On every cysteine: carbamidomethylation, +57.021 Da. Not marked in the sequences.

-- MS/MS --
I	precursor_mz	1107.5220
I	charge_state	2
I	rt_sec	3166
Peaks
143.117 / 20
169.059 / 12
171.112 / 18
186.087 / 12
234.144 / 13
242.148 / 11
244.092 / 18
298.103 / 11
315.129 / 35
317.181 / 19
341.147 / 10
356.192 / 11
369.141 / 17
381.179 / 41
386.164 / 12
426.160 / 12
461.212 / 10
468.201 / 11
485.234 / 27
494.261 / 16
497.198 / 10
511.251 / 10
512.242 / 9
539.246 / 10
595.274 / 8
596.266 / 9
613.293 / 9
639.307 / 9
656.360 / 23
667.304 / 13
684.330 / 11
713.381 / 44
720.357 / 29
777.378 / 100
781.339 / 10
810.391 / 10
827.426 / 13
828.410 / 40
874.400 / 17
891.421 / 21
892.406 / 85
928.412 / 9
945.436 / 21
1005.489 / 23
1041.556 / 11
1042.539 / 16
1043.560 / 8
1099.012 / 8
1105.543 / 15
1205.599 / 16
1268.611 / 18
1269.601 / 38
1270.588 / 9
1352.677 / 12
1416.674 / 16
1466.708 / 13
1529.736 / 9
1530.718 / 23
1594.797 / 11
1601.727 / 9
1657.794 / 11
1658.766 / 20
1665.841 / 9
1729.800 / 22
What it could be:
- AVANEAGANFYTIN[Deamidated]GPELM[Oxidation]SK: 50%
- AVANEAGANFYTIN[Deamidated]GPEIM[Oxidation]SK: 50%
The sequence fits with Ile and with Leu.
Observed mass: 2213.029 Da
Fragment ions for the leading candidate: 143.117 (a2); 171.112 (b2); 186.087 (internal AN); 234.144 (y2); 242.148 (b3); 244.092 (internal NE); 315.129 (internal ANE); 317.181 (y3-CH4SO); 356.192 (b4); 381.179 (y3); 386.164 (internal ANEA); 485.234 (b5); 494.261 (y4); 539.246 (b6-NH3); 596.266 (b7-NH3); 613.293 (b7); 656.360 (y6-CH4SO); 667.304 (b8-NH3); 684.330 (b8); 713.381 (y7-CH4SO); 720.357 (y6); 777.378 (y7); 781.339 (b9-NH3); 828.410 (y8-CH4SO); 874.400 (y8-H2O); 892.406 (y8); 928.412 (b10-NH3); 945.436 (b10); 1005.489 (y9); 1042.539 (y10-CH4SO); 1099.012 (p-NH3²⁺); 1205.599 (y11-CH4SO); 1269.601 (y11); 1352.677 (y12-CH4SO); 1416.674 (y12); 1466.708 (y13-CH4SO); 1530.718 (y13); 1658.766 (y15); 1729.800 (y16)

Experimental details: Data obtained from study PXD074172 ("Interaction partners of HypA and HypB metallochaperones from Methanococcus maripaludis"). The origin of the sample is Methanococcus maripaludis. Sample details: material: Strep-Tactin affinity-purified protein complexes. The peptides come from proteins digested with trypsin. The instrument was Orbitrap Fusion Lumos.